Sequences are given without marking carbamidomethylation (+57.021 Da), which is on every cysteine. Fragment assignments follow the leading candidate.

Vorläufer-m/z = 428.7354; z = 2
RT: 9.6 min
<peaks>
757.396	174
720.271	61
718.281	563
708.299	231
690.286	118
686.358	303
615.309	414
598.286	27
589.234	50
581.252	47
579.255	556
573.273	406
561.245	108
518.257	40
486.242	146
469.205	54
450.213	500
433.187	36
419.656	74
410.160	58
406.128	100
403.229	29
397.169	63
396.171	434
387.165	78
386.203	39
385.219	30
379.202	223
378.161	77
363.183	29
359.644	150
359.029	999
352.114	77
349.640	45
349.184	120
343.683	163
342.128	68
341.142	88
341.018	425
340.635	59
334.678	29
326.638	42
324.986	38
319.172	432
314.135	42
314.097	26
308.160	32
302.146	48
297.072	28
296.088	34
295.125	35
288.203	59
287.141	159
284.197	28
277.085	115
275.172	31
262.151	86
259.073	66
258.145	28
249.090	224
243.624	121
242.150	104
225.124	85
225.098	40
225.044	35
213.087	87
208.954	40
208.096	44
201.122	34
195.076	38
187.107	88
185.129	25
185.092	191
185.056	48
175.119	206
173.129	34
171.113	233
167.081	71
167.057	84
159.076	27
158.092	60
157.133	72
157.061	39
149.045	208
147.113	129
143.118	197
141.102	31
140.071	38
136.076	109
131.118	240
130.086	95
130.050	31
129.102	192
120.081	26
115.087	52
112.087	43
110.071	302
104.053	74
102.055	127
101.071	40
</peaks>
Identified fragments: y1 at 175.119, y2 at 262.151, y3 at 349.184, y4 at 486.242, y4++ at 243.624, y5 at 573.273, y5++ at 287.141, y6 at 686.358, y6++ at 343.683, y7 at 757.396, y7++ at 379.202, b2 at 171.113, b3 at 284.197, y1-NH3 at 158.092, y6-H2O++ at 334.678, a2 at 143.118, immonium H at 110.071, immonium R-NH3 at 112.087
Top candidate: VALSHSSR
Confidence: 0.99
Alternatives: none found
Modified residues: none
Elemental formula: C35H61N13O12
Calculated monoisotopic mass: 855.4563 Da
Intensity explained: 24%
Cleavages seen: 7 of 7
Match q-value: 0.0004
Protein match: Neuronal pentraxin receptor (NPTXR, O95502)
Location: 254-261
Protein's organism: Homo sapiens
Measured neutral mass: 855.456 Da

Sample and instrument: Organism: Homo sapiens. Enzyme used for proteolysis: trypsin. Precursor fragmentation: HCD.